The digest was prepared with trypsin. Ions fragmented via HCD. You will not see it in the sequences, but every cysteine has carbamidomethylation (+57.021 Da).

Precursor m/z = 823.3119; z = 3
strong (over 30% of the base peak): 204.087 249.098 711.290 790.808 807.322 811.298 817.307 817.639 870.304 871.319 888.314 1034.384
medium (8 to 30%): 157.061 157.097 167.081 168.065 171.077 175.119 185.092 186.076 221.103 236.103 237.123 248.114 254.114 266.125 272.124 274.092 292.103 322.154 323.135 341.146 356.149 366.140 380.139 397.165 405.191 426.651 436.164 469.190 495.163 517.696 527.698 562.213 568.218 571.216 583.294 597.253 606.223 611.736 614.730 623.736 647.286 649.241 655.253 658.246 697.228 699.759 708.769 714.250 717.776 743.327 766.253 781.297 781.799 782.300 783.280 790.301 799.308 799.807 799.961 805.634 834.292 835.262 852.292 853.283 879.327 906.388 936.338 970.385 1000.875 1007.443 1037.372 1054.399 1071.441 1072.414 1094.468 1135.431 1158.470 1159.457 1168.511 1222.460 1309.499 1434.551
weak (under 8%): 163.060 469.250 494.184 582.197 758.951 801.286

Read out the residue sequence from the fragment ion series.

Precursor (3+) at m/z 823.3119: neutral mass 2466.914 Da.

y ladder from the C-terminus, baseline water + proton = 19.018:
y1 175.119: +156.101 = R
y2 322.154: +147.035 = M(+15.99)
y3 469.190: +147.036 = M(+15.99)
y4 597.253: +128.063 = Q
y5 711.290: +114.037 = N
y6 871.319: +160.029 = C(+57.02)
y7 1034.384: +163.065 = Y
y8 1135.431: +101.047 = T
y9 1222.460: +87.029 = S
y10 1309.499: +87.039 = S
Spacing between the final y ion and MH+: 1158.42 = a stretch that the mass alone does not identify

The b series is read from the N-terminus and starts from a proton (1.007):
b2 266.125: +265.118 = possibly H + Q
b3 397.165: +131.040 = M
b ion 714.250: +317.085 = a stretch that the mass alone does not identify
b ion 801.286: +87.036 = S
b ion 888.314: +87.028 = S
b ion 1434.551: +546.237 = a stretch that the mass alone does not identify

Between the cleavages of b 888.314 and y 1309.499, by the precursor mass: 271.12 = possibly D + R

Partial sequence: [gap 265.118]M[gap 317.085]SS[gap 271.12]SSTYCNQM[Oxidation]M[Oxidation]R.

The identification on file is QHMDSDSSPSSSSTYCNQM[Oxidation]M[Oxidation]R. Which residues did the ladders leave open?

The gap of 265.118 is QH, calculated 265.117.
The gap of 317.085 is DSD, calculated 317.086.
The gap of 271.12 is PSS, calculated 271.117.
The peptide's calculated mass is 2466.914 Da.

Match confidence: 0.99
Peaks accounted for:
157.097 int SP-CO
167.081 int SP-H2O
175.119 y(1)
185.092 int SP
248.114 b(2)-H2O
249.098 b(2)-NH3
254.114 int SSP-H2O
266.125 b(2)
272.124 int SSP
322.154 y(2)
356.149 y(5)++
380.139 b(3)-NH3
397.165 b(3)
405.191 y(3)-CH4SO
436.164 y(6)++
469.190 y(3)
494.184 b(4)-H2O
495.163 b(4)-NH3
517.696 y(7)++
527.698 b(10)-H2O++
568.218 y(8)++
571.216 b(11)-H2O++
582.197 b(5)-NH3
597.253 y(4)
611.736 y(9)++
614.730 b(12)-H2O++
623.736 b(12)++
655.253 y(10)++
658.246 b(13)-H2O++
697.228 b(6)-NH3
708.769 b(14)-H2O++
711.290 y(5)
714.250 b(6)
717.776 b(14)++
781.799 y(13)-H2O++
782.300 y(13)-NH3++
783.280 b(7)-H2O
790.301 b(15)-H2O++
790.808 y(13)++
799.308 b(15)++
799.807 b(15)++ isotope
801.286 b(7)
807.322 y(6)-CH4SO
817.307 p-H2O+++
817.639 p-NH3+++
870.304 b(8)-H2O
871.319 y(6)
879.327 b(16)++
888.314 b(8)
936.338 b(17)++
970.385 y(7)-CH4SO
1034.384 y(7)
1054.399 b(10)-H2O
1071.441 y(8)-CH4SO
1135.431 y(8)
1158.470 y(9)-CH4SO
1222.460 y(9)
1309.499 y(10)
1434.551 b(14)